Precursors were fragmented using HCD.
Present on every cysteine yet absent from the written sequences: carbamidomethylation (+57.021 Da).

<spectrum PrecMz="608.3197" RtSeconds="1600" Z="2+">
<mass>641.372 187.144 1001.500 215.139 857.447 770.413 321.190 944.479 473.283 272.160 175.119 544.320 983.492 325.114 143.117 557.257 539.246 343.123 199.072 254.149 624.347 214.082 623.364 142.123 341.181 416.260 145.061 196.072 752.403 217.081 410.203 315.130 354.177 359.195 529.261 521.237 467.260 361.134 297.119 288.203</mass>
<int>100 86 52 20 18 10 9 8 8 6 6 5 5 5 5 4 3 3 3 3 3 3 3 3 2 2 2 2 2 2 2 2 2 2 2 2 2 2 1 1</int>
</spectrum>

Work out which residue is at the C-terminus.
The residue is arginine (R).

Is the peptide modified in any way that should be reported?
No modification to report.

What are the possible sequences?
TLGSSEPAGGALR, 0.99

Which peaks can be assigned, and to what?
* 145.061 = int(GS)
* 175.119 = y1
* 187.144 = a2
* 199.072 = int(SE-H2O)
* 215.139 = b2
* 217.081 = int(SE)
* 254.149 = b3-H2O
* 272.160 = b3
* 288.203 = y2
* 321.190 = y7++
* 341.181 = b4-H2O
* 354.177 = int(PAGGA)
* 359.195 = b4
* 361.134 = int(GSSE)
* 416.260 = y4
* 467.260 = int(PAGGAL)
* 473.283 = y5
* 544.320 = y6
* 557.257 = b6-H2O
* 624.347 = y7-NH3
* 641.372 = y7
* 752.403 = y8-H2O
* 770.413 = y8
* 857.447 = y9
* 944.479 = y10
* 983.492 = y11-H2O
* 1001.500 = y11

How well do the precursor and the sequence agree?
The m/z calculates to 608.3200, so the error is -0.5 ppm.

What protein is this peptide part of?
Seipin (BSCL2, Q96G97), residues 378 to 390.

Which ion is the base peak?
The signal at m/z 641.372 is annotated y7: the last 7 residues (PAGGALR), charge 1+.